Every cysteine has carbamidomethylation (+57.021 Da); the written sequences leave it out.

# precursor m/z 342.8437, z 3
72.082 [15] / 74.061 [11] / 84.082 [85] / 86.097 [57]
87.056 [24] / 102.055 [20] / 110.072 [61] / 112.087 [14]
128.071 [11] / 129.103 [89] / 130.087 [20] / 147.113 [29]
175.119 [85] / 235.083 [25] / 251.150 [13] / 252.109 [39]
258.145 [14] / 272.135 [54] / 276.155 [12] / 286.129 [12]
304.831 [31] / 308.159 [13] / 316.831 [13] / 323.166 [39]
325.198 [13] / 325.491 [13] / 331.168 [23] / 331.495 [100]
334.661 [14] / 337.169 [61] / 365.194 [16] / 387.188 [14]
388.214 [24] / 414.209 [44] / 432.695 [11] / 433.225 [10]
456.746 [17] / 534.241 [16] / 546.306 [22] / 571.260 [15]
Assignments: [(74.061, "y1++"), (84.082, "immonium K-NH3"), (86.097, "immonium L/I"), (87.056, "a1"), (102.055, "immonium E"), (110.072, "immonium H"), (129.103, "y1-H2O"), (130.087, "y1-NH3"), (147.113, "y1"), (235.083, "b2-NH3"), (252.109, "b2"), (258.145, "y2-H2O"), (276.155, "y2"), (304.831, "y7+++"), (337.169, "precursor-NH3+++"), (365.194, "b3"), (387.188, "y3-H2O"), (388.214, "y6++"), (456.746, "y7++"), (534.241, "y4")]
Candidate: NHIKEEEK 0.90
Mods: none
Theoretical neutral mass: 1025.5142 Da
Matched intensity: 55%
Bonds covered: 6 of 7
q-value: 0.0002
Residues the ladder does not order: none

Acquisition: Experimental condition: organism: Synechococcus; treatment: cyanophage infection. Protease: trypsin. Peptides were fragmented with HCD and the spectra were recorded on Q Exactive.